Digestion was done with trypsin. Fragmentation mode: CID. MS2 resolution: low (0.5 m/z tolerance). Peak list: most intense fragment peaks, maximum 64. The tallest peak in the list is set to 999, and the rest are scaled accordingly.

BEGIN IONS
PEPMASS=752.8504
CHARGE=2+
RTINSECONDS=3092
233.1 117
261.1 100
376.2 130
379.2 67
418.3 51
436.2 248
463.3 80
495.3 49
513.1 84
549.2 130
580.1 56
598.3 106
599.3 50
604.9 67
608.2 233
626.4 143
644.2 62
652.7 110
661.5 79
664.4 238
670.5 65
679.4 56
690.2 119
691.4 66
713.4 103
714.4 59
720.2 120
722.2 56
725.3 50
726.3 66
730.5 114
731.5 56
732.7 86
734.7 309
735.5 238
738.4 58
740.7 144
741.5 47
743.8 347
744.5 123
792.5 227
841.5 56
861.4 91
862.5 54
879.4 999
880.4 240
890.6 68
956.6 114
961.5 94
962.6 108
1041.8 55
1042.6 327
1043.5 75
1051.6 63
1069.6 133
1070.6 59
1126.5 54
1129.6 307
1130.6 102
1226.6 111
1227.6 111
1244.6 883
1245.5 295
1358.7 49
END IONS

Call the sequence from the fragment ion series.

Neutral precursor mass: 1503.686 Da, from m/z 752.8504 at charge 2+.

From the C-terminus, the y series, with water plus one proton (19.018) as its origin:
y? 379.2: +360.2 = an unread stretch
y? 436.2: +57.0 = G
y? 549.2: +113.0 = L/I
y? 664.4: +115.2 = D
y? 792.5: +128.1 = K/Q
y? 879.4: +86.9 = S
y? 1042.6: +163.2 = Y
y? 1129.6: +87.0 = S
y? 1244.6: +115.0 = D
Step from the last y ion to MH+: 260.1 = a gap that may be E + M, or F + L/I, or L/I + M(+15.99), or P + Y (this step gives no order)

b ions in order from the N-terminus, measured from a proton (1.007):
b? 376.2: +375.2 = an unread stretch
b? 463.3: +87.1 = S
b? 626.4: +163.1 = Y
b? 713.4: +87.0 = S
b? 841.5: +128.1 = K/Q
b? 956.6: +115.1 = D
b? 1069.6: +113.0 = L/I
b? 1126.5: +56.9 = G
b? 1358.7: +232.2 = a gap that may be C + E, or M + T (this step gives no order)
What is left from the last b ion to MH+ less water: 128.0 = K/Q

What the steps support is <gap 260.1>DSYS(K/Q)DLG<gap 232.2>(K/Q); they leave the rest open. L = Leu or Ile.

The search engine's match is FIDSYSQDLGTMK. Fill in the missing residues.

FI weighs 260.152, for the gap of 260.1.
TM weighs 232.088, for the gap of 232.2.
The peptide's calculated mass is 1503.692 Da.

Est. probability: 0.99
Ions assigned: 879.4: y8, 1244.6: y11, 743.8: prec-H2O++, 1042.6: y9, 1129.6: y10, 1245.5: y11 isotope, 436.2: y4, 880.4: y8 isotope, 664.4: y6, 608.2: b5-H2O, 792.5: y7, 626.4: b5, 1069.6: b9, 376.2: b3, 549.2: y5, 233.1: a2, 956.6: b8, 1226.6: y11-H2O, 598.3: a5, 713.4: b6, 1130.6: y10 isotope, 261.1: b2 or y2-NH3, 861.4: y8-H2O, 463.3: b4, 1043.5: y9 isotope, 379.2: y3, 670.5: y12-H2O++, 1051.6: b9-H2O, 714.4: b6 isotope, 1070.6: b9 isotope, 841.5: b7, 679.4: y12++, 1126.5: b10, 418.3: y4-H2O, 1358.7: b12